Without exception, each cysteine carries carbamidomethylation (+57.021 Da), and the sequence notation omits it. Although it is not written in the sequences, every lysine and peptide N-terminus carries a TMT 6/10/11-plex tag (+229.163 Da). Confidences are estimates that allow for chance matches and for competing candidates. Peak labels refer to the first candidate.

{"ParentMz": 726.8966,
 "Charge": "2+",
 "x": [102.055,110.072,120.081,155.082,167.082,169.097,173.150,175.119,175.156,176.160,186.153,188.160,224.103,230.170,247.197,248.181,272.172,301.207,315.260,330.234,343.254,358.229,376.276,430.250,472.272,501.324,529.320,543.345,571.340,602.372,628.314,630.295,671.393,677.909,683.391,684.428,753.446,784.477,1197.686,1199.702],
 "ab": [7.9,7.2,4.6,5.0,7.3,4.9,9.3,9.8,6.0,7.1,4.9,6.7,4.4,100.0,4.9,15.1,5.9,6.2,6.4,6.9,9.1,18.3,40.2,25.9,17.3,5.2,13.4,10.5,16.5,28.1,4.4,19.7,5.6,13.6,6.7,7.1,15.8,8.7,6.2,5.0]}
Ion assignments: 376.276 y1 +K | 602.372 y3 +PE | 358.229 b1 +Q | 472.272 b2 +N | 571.340 b3 +V | 684.428 b4 +L | 671.393 y4-H3PO4 | 784.477 y5-H3PO4 | 753.446 b5-H3PO4 | 330.234 a1 | 543.345 a3 | 677.909 prec-H3PO4 2+ | 102.055 imm(E) | 230.170 cleaved tag
Peptide call: QNVLS(ph)PEK (secure)
PTMs: phosphorylation on S5 | Precursor error: -0.3 ppm | Backbone bonds with an ion: 6 of 7

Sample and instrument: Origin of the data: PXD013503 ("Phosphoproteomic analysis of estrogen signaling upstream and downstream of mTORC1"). The biological source of the sample is Homo sapiens. Conditions of this sample: strain: MCF-7; material: cells; mixed conditions: estrogen; estrogen plus rapamycin. Acquisition was done on Q Exactive.